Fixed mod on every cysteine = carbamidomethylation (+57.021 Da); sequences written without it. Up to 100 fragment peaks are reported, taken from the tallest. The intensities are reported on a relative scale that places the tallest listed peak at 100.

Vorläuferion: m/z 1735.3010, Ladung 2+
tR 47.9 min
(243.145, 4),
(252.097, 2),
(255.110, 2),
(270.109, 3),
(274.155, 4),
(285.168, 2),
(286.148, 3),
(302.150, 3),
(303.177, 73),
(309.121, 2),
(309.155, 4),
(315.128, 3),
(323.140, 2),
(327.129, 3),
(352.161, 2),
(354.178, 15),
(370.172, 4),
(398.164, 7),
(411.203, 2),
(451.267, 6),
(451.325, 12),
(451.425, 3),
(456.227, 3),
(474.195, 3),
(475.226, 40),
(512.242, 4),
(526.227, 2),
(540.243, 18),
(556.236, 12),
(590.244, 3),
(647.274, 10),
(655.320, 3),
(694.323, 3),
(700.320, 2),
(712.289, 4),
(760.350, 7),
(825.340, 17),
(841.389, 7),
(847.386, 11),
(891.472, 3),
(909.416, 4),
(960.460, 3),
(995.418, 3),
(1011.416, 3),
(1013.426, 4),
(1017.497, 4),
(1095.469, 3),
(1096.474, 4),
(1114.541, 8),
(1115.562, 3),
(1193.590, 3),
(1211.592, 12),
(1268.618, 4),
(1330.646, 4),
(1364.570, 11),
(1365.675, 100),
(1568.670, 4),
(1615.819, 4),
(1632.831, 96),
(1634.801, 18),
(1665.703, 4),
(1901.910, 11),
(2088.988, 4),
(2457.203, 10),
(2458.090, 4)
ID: GDPGFPGAQGEPGSQGEPGDPGLPGPPGLSIGDGDQR (99%)
Calculated mass: 3468.5818 Da
Mass error: +1.6 ppm
Matched intensity: 79%
Backbone bonds with an ion: 19 of 36
Residues the ladder does not order: G1-P3, P6-E11, P12-E17, G19-D20, P21-L23, G34-D35, Q36-R37
Peak assignments:
252.10,b3-H2O
270.11,b3
285.17,y2-H2O
286.15,y2-NH3
302.15,int(PGF)
303.18,y2
309.12,b4-H2O
309.16,int(GPPG)
315.13,int(QGE)
327.13,b4
354.18,int(PGAQ)
370.17,int(PGSQ)
474.20,b5
475.23,y4
540.24,int(PGAQGE)
556.24,int(PGSQGE)
590.24,y5
647.27,y6
760.35,y7
847.39,y8
960.46,y9
995.42,b11-H2O
1013.43,b11
1017.50,y10
1114.54,y11
1193.59,y12-H2O
1211.59,y12
1268.62,y13
1364.57,b15-H2O
1365.68,y14
1568.67,b17
1615.82,y17-NH3
1632.83,y17
1665.70,b18
1901.91,y20
2457.20,y26

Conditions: Organism: Homo sapiens. Proteins were proteolysed with trypsin. The method of fragmentation was HCD.